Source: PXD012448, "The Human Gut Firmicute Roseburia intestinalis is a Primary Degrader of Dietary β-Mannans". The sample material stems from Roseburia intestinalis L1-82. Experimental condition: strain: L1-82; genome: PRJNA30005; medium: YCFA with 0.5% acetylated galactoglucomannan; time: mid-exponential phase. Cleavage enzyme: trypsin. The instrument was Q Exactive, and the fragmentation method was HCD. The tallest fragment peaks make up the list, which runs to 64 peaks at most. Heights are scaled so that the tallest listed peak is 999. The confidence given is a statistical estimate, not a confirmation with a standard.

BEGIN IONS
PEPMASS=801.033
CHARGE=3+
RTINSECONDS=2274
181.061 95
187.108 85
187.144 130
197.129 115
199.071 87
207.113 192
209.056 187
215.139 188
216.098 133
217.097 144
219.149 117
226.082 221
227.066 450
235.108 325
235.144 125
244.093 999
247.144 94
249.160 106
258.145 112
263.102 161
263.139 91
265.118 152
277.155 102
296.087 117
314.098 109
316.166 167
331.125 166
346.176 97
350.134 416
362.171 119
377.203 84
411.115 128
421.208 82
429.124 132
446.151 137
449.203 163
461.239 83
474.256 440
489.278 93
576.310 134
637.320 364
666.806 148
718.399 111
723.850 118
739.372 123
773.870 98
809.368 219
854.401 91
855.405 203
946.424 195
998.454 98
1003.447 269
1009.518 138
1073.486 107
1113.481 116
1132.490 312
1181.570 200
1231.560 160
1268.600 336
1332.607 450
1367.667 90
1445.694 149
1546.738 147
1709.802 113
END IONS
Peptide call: DQSDFVYTITVEGHGDYPTEK
Certainty: 0.99
Other candidates: -
Modifications: none; Calculated monoisotopic mass: 2400.0758 Da; Matched intensity: 70%; Cleavages seen: 15 of 20; Order not shown by the fragments: D1-Q2, F5-V6, G15-D16, T19-K21
Identified fragments: 244.093 is b2+; 1332.607 is y12+; 227.066 is b2-NH3+; 474.256 is y4+; 350.134 is SDF internal; 637.320 is y5+; 235.108 is DF-CO internal; 1132.490 is y10+; 1003.447 is y9+; 226.082 is b2-H2O+; 809.368 is y7+; 855.405 is y15++; 946.424 is y8+; 215.139 is TI internal; 331.125 is b3+; 449.203 is SDFV internal; 263.102 is DF internal; 1231.560 is y11+; 265.118 is YT internal; 1445.694 is y13+; 666.806 is y12++; 1546.738 is y14+; 446.151 is b4+; 216.098 is a2+; 429.124 is b4-NH3+; 187.144 is TI-CO internal; 235.144 is VY-CO internal; 362.171 is DFV internal; 219.149 is FV-CO internal; 197.129 is TI-H2O internal; 1709.802 is y15+; 258.145 is y2-H2O+; 314.098 is b3-NH3+; 773.870 is y14++; 247.144 is FV internal; 263.139 is VY internal; 377.203 is y3+